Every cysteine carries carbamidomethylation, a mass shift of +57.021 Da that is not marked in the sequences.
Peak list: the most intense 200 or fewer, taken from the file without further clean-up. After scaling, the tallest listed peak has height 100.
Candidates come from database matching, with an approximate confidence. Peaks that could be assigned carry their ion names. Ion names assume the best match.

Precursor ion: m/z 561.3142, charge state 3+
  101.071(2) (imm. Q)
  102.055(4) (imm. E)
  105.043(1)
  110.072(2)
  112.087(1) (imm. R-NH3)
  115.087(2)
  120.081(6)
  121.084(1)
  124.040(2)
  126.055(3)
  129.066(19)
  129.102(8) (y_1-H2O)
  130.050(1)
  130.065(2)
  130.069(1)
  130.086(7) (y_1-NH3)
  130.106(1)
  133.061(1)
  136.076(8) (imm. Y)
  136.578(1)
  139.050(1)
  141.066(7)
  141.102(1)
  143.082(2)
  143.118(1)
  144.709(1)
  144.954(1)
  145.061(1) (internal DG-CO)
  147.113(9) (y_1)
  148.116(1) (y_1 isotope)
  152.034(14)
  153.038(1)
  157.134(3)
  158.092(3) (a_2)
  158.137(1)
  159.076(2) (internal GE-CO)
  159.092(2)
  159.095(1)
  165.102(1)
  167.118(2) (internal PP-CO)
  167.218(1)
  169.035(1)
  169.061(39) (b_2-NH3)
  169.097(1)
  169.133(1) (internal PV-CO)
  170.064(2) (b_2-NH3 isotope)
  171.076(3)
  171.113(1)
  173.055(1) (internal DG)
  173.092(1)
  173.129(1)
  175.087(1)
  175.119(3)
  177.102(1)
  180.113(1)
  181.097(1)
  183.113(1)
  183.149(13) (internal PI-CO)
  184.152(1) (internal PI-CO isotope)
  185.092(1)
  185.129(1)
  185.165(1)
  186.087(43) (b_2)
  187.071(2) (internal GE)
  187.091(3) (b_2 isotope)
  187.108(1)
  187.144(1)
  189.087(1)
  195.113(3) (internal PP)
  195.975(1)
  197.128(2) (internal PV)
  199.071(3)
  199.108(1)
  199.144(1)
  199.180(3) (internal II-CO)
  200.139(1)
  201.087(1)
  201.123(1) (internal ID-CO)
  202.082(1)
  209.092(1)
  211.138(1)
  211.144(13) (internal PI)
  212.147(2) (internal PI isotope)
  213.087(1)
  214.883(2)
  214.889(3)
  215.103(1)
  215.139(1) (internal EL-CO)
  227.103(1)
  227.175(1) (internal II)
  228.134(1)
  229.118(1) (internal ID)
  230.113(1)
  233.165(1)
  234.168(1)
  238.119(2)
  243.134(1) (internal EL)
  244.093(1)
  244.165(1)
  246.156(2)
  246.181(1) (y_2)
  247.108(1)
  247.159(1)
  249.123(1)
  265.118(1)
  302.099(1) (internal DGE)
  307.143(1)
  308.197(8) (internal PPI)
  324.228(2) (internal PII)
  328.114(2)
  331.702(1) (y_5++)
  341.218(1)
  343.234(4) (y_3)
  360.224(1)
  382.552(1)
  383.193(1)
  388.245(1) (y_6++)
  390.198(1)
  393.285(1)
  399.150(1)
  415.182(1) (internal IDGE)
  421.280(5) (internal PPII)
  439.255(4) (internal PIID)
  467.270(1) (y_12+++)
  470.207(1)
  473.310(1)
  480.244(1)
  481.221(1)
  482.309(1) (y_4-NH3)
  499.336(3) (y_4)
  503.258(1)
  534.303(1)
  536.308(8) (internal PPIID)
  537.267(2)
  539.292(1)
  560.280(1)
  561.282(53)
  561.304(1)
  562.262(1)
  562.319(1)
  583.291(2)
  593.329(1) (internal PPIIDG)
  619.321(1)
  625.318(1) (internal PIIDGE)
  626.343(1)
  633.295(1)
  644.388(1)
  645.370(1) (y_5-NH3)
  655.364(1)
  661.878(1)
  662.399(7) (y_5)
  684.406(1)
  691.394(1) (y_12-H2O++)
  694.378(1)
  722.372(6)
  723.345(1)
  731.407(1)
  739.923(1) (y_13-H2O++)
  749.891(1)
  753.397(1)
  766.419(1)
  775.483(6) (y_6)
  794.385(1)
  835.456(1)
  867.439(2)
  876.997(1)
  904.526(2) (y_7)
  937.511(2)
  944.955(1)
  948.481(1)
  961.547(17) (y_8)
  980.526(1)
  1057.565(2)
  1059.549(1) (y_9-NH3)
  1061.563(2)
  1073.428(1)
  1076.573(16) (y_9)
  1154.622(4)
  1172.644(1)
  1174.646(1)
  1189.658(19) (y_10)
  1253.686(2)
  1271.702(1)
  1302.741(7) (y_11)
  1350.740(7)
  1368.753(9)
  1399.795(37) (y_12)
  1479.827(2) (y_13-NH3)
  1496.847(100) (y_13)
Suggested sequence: GQPPIIDGELYRPVK
Probability correct: 99%
Could also be: none
Error: +0.5 ppm; Matched intensity: 65%; Measured neutral mass: 1680.921 Da; Order not fixed by the main ion series: G1-Q2

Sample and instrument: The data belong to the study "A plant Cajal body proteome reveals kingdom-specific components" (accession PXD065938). Organism of origin: Nicotiana benthamiana. Recorded for this sample: material: leaf; extract: streptavidin-enriched biotinylated proteins; treatment: biotin labelling; method: Q Exactive HF, top7; pooled peak list. The proteins were cleaved with trypsin. Where isotope peaks gave a fragment's charge, it was converted to its singly charged m/z.